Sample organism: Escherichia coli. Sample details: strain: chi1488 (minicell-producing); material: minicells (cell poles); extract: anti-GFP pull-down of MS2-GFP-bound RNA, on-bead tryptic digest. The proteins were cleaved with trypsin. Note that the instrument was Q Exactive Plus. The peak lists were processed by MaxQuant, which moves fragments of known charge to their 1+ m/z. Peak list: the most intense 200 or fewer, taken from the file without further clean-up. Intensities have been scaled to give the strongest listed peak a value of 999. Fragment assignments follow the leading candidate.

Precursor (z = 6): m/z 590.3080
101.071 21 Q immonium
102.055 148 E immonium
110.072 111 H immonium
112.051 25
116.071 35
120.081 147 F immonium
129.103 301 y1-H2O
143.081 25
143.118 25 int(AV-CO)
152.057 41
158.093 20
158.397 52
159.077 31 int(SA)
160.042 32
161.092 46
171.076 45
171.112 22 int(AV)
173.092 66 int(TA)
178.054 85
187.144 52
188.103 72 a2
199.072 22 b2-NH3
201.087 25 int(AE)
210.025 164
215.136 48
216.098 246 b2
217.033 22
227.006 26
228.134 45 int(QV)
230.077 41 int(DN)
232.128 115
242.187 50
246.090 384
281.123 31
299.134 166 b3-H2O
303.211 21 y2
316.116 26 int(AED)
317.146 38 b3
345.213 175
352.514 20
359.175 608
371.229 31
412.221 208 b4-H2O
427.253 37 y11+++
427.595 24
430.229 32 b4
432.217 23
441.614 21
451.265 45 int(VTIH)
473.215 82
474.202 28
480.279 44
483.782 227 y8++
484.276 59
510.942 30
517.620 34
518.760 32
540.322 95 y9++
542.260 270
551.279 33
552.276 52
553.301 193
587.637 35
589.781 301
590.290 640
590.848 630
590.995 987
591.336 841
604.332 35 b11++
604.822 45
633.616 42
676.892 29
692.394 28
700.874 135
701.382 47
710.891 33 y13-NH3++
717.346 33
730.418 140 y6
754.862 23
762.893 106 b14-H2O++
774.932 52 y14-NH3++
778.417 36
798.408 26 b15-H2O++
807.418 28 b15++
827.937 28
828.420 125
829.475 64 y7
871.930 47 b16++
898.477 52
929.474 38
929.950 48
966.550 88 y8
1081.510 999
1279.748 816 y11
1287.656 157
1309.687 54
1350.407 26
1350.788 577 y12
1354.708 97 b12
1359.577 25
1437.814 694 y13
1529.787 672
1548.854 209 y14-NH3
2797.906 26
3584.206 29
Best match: NTTIPTKHSQVFSTAEDNQSAVTIHVLQGERK
Match confidence: 90%
Mods: none
Formula: C151H246N46O52
Theoretical neutral mass: 3535.8019 Da
Precursor error: +0.7 ppm
Backbone bonds with an ion: 15 of 31
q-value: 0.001
From protein: Chaperone protein DnaK (dnaK, P0A6Z0)
Residues: 415-446
Precursor neutral mass: 3535.804 Da